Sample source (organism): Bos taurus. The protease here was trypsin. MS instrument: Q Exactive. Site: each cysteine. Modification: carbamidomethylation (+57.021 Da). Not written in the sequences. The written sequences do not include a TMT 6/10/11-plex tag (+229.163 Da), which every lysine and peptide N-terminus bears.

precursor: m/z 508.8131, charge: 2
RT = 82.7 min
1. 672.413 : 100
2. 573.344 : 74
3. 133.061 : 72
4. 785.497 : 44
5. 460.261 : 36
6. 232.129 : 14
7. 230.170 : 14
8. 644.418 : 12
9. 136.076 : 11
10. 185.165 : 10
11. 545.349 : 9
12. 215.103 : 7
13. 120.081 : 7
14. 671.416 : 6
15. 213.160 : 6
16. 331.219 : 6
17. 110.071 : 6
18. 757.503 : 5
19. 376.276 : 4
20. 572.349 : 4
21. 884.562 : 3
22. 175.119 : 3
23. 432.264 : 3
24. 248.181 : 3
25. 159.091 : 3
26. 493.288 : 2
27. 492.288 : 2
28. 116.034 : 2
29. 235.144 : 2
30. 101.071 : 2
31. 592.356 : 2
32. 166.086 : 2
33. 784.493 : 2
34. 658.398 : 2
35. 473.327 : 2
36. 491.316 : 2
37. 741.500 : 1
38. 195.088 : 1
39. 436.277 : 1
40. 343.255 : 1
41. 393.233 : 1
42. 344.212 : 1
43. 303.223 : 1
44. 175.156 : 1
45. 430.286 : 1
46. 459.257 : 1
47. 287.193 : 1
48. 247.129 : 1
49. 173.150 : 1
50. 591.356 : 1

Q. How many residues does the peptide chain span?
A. 7 residues.

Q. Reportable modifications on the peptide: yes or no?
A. The answer is no.

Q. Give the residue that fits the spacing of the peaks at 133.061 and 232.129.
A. Taking the difference yields 99.068, in agreement with valine (V), residue mass 99.068.

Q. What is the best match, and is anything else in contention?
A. {"TELVLVN": "98%"}

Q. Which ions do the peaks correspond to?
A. 116.034 is y1-NH3, 133.061 is y1, 185.165 is int(LV-CO), 213.160 is int(LV), 215.103 is y2-NH3, 230.170 is whole tag, 232.129 is y2, 303.223 is a1, 331.219 is b1, 432.264 is a2, 460.261 is b2, 545.349 is a3, 573.344 is b3, 644.418 is a4, 672.413 is b4, 757.503 is a5, 785.497 is b5, 884.562 is b6

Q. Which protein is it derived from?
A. Serpin A3-1 (SERPINA3-1, Q9TTE1), residues 197 to 203 (not unique: other genes encoding it, 6).